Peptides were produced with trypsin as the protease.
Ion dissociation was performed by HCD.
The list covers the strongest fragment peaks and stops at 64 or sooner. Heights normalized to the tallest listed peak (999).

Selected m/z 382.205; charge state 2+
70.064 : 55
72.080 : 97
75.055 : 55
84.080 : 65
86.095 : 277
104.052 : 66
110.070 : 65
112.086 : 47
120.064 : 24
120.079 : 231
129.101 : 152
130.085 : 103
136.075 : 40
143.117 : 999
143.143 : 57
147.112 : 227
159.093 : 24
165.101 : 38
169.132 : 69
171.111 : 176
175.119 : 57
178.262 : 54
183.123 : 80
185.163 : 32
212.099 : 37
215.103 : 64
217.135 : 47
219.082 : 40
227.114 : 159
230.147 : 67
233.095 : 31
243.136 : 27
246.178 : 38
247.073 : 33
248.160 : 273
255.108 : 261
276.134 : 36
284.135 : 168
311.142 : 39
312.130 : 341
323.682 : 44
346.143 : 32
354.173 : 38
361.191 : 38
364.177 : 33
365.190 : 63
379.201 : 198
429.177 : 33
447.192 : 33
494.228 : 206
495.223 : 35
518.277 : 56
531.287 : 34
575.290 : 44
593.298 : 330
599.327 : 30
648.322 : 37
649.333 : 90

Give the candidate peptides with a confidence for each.
GIVDMTK
Assignment confidence: highly likely

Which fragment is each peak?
[(143.117, "a2"), (593.298, "y5"), (86.095, "imm L/I"), (248.160, "y2"), (147.112, "y1"), (494.228, "y4"), (379.201, "y3"), (171.111, "b2"), (129.101, "y1-H2O"), (130.085, "y1-NH3"), (72.080, "imm V"), (230.147, "y2-H2O"), (104.052, "imm M"), (84.080, "imm K-NH3"), (215.103, "int VD"), (575.290, "y5-H2O"), (361.191, "y3-H2O"), (247.073, "int DM"), (447.192, "int VDMT"), (346.143, "int VDM"), (233.095, "int MT")]

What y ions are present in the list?
y1, y2, y3, y4 and y5.

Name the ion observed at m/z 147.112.
m/z 147.112: y1, the last residue (K), charge 1+.

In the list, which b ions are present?
b2.